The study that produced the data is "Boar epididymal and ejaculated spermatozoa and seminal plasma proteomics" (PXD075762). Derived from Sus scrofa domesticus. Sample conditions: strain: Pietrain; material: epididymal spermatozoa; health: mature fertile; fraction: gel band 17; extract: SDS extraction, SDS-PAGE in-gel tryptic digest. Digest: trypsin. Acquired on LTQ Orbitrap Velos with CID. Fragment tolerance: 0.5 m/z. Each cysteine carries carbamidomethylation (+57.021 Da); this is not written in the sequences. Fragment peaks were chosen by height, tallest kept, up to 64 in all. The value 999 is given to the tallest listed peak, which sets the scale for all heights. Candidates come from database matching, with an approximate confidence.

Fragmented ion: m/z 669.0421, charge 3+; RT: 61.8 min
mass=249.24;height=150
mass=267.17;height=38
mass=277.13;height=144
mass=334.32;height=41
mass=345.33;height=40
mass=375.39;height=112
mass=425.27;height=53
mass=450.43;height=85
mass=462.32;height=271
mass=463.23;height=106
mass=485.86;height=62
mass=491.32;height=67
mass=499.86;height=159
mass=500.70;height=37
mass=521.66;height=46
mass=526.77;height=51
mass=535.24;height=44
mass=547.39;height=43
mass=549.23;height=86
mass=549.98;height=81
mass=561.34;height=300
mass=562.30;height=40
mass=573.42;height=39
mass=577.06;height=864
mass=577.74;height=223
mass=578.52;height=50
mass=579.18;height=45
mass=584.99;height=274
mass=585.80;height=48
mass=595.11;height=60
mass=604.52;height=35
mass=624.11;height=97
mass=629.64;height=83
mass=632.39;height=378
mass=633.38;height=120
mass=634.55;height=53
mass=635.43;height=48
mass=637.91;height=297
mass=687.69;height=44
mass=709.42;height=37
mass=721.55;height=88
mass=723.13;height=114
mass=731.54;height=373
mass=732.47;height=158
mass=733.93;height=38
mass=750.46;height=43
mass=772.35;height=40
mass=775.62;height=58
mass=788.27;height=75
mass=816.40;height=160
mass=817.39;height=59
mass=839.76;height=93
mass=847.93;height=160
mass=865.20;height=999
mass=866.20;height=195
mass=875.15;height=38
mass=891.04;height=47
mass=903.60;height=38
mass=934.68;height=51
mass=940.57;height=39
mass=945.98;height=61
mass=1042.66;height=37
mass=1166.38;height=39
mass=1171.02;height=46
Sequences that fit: {"YLPGYKLPENVVAVSSLR": "90%"}
Calculated mass: 2004.1044 Da | Precursor mass error: +0.0 ppm | Cleavages seen: 6 of 17 | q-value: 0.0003 | Measured neutral mass: 2004.104 Da | Residues the ladder does not order: Y1-L2, P3-V11, S16-R18
Peak annotations: y3+ at 375.39 | y4+ at 462.32 | y5+ at 561.34 | y6+ at 632.39 | y7+ at 731.54 | y16++ at 865.20 | b2+ at 277.13 | b11++ at 637.91 | b13++ at 723.13 | a2+ at 249.24 | y16+++ or y11-H2O++ at 577.06 | y15++ or b15++ at 816.40 | y4+ 13C at 463.23 | y5+ 13C at 562.30 | y6+ 13C at 633.38 | y7+ 13C at 732.47